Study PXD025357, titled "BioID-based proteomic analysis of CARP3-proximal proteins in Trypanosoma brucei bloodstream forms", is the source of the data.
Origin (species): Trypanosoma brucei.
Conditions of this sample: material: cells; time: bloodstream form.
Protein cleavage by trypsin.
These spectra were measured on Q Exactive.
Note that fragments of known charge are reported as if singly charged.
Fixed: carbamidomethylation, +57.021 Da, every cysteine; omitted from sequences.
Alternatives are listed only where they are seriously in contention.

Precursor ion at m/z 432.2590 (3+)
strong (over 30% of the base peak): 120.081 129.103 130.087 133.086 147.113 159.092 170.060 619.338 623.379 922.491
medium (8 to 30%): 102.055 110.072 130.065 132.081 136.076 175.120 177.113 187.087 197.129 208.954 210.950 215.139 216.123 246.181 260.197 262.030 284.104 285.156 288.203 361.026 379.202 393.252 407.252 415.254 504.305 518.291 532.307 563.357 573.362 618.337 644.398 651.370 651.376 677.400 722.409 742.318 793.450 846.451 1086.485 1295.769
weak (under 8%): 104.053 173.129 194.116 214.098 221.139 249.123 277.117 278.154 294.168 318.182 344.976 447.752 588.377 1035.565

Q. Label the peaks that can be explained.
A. y1 = 147.113, y2 = 260.197, y5 = 573.362, y6 = 644.398, b2 = 294.168, b3 = 407.252, b4 = 504.305, b5 = 651.370, b6 = 722.409, b7 = 793.450, b8 = 922.491, b9++ = 518.291, y1-H2O = 129.103, y1-NH3 = 130.087, a5 = 623.379, E immonium = 102.055, H immonium = 110.072, F immonium = 120.081

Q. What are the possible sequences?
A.
  HRIPFAAELLK | very strong, 99%

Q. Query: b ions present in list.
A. b2, b3, b4, b5, b6, b7, b8 and b9.

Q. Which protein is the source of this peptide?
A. Choline transporter-like protein (Tb10.70.0010, Q38AT3), residues 189 to 199 (not unique: other genes encoding it, 2).

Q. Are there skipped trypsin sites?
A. 1: after R2.

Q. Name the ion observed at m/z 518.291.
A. Peak m/z 518.291 -> b9++: the first 9 residues (HRIPFAAEL), charge 2+.